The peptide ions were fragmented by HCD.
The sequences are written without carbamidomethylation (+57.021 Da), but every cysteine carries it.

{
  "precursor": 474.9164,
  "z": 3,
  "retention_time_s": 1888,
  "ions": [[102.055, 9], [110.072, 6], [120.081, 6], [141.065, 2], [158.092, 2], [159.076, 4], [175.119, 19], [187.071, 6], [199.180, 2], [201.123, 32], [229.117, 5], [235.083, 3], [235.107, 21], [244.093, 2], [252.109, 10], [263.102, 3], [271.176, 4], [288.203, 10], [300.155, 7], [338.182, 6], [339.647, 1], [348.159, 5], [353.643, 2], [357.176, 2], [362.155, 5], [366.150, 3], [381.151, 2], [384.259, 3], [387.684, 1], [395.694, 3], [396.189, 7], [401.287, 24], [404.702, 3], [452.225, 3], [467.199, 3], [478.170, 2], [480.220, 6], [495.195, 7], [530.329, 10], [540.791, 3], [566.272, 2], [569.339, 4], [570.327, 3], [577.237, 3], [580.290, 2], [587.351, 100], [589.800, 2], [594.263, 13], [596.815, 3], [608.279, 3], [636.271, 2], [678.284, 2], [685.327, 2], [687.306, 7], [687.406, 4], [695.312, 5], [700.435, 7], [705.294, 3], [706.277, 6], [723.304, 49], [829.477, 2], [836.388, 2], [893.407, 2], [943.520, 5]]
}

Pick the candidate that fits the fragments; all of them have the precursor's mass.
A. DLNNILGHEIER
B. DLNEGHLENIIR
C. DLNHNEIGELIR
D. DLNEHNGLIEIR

Option: C; peptide: DLNHNEIGELIR.

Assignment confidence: 99%
Assigned peaks:
| m/z | ion |
|---|---|
| 102.06 | imm(E) |
| 110.07 | imm(H) |
| 158.09 | y1-NH3 |
| 159.08 | internal GE-CO |
| 175.12 | y1 |
| 187.07 | internal GE |
| 201.12 | a2 |
| 229.12 | b2 |
| 244.09 | internal NE |
| 252.11 | internal NH |
| 271.18 | y2-NH3 |
| 288.20 | y2 |
| 300.16 | internal EIG |
| 353.64 | b6-NH3^2 |
| 357.18 | internal NEI |
| 362.16 | b6^2 |
| 366.15 | internal NHN |
| 381.15 | internal HNE |
| 384.26 | y3-NH3 |
| 401.29 | y3 |
| 452.23 | a4 |
| 480.22 | b4 |
| 495.20 | internal NHNE |
| 530.33 | y4 |
| 540.79 | y9^2 |
| 569.34 | y5-H2O |
| 570.33 | y5-NH3 |
| 577.24 | b5-NH3 |
| 587.35 | y5 |
| 594.26 | b5 |
| 695.31 | a6 |
| 700.44 | y6 |
| 705.29 | b6-H2O |
| 706.28 | b6-NH3 |
| 723.30 | b6 |
| 829.48 | y7 |
| 836.39 | b7 |
| 893.41 | b8 |
| 943.52 | y8 |